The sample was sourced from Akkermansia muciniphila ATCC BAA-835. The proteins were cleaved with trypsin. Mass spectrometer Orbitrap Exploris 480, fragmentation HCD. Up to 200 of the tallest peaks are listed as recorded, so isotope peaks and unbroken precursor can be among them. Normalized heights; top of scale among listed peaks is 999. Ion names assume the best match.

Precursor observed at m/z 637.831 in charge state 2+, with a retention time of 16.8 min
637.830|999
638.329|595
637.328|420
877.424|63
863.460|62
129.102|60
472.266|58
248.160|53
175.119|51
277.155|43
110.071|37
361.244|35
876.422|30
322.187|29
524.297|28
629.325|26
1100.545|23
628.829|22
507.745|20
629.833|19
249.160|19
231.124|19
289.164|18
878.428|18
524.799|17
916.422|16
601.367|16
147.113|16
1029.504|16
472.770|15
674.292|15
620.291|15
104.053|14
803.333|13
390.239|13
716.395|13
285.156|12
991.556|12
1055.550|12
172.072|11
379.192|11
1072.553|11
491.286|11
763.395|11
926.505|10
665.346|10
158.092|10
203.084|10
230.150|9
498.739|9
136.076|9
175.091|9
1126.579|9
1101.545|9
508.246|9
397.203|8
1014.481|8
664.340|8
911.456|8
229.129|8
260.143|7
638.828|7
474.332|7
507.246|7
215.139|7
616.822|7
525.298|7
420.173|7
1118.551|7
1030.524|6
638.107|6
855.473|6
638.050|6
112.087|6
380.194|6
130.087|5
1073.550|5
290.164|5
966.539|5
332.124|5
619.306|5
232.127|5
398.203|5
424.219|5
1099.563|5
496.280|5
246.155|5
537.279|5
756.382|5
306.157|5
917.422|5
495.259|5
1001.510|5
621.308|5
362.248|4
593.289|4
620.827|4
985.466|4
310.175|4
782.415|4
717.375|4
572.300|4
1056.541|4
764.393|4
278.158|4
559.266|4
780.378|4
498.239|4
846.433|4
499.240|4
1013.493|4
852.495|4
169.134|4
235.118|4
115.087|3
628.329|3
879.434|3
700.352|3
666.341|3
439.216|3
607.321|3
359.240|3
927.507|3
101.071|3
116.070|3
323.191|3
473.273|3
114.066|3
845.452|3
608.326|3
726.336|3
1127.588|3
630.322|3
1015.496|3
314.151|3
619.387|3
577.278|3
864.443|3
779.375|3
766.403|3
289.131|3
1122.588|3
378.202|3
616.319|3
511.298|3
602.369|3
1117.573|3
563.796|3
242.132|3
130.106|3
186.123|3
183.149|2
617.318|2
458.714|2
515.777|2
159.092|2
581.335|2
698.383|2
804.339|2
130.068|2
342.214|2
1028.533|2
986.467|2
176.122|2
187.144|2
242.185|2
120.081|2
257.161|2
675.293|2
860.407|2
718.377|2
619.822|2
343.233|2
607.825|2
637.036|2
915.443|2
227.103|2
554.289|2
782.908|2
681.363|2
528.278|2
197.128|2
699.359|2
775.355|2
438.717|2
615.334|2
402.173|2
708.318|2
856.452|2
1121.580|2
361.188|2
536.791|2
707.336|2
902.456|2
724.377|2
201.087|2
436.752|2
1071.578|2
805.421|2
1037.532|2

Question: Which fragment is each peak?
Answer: immonium M 104.053, immonium R-NH3 112.087, y1-NH3 158.092, a2 175.091, y1 175.119, y1 iso1 176.122, b2 203.084, y2-NH3 229.129, y2 246.155, b3 332.124, y3-NH3 342.214, y3 359.240, b7++ 402.173, y7++ 436.752, b8++ 458.714, y8++ 472.266, y8++ iso1 472.770, y8++ iso2 473.273, y9-NH3++ 528.278, y9++ 536.791, b5 559.266, y10-NH3++ 563.796, y5 601.367, y5 iso1 602.369, prec-H2O++ 628.829, prec-NH3++ 629.325, prec++ 637.830, prec++ iso1 638.329, prec++ iso2 638.828, b6 674.292, b6 iso1 675.293, y6-H2O 698.383, y6-NH3 699.359, y6 716.395, b7 803.333, b7 iso1 804.339, y7-NH3 855.473, b8 916.422, b8 iso1 917.422, y8-NH3 926.505, y8-NH3 iso1 927.507, a9 1001.510, b9 1029.504, y9-NH3 1055.550, b10 1100.545, b10 iso1 1101.545, y10-NH3 1126.579, y10-NH3 iso1 1127.588

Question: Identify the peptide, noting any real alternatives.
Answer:
1) MAEARDELLAR 99%

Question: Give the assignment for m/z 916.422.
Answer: At m/z 916.422: b8, corresponding to the first 8 residues (MAEARDEL), charge 1+.